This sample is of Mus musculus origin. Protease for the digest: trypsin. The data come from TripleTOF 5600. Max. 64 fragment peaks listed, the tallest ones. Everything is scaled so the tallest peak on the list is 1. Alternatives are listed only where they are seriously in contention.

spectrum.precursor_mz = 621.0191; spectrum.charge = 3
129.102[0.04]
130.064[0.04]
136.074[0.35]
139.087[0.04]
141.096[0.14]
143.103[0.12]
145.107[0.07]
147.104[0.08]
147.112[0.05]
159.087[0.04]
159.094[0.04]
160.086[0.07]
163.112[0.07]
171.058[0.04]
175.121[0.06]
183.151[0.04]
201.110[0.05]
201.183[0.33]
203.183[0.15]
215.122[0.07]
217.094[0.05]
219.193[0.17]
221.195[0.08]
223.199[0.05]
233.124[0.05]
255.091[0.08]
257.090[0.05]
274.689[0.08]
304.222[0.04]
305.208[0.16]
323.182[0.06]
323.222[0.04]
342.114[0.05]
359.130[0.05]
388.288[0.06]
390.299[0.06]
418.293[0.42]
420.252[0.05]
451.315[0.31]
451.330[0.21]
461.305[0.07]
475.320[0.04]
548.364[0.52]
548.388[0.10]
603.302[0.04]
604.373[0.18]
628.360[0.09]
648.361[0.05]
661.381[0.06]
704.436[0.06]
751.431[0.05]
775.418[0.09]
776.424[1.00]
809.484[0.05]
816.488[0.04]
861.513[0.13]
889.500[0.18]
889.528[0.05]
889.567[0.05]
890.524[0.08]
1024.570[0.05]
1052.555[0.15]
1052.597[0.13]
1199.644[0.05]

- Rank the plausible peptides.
  (+304.21)-LWGDIYFNPK(+304.21)
Match confidence: high, 99%

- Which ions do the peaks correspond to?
  136.074 Y immonium, 159.094 W immonium, 274.689 y2^2, 359.130 internal-WGD, 390.299 a1, 418.293 b1, 451.315 y1, 548.364 y2, 604.373 b2, 661.381 b3, 776.424 b4, 809.484 y4, 861.513 a5, 889.500 b5, 1024.570 a6, 1052.555 b6, 1199.644 b7

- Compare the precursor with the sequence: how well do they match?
  Calculation gives m/z 621.0205, hence an error of -2.2 ppm.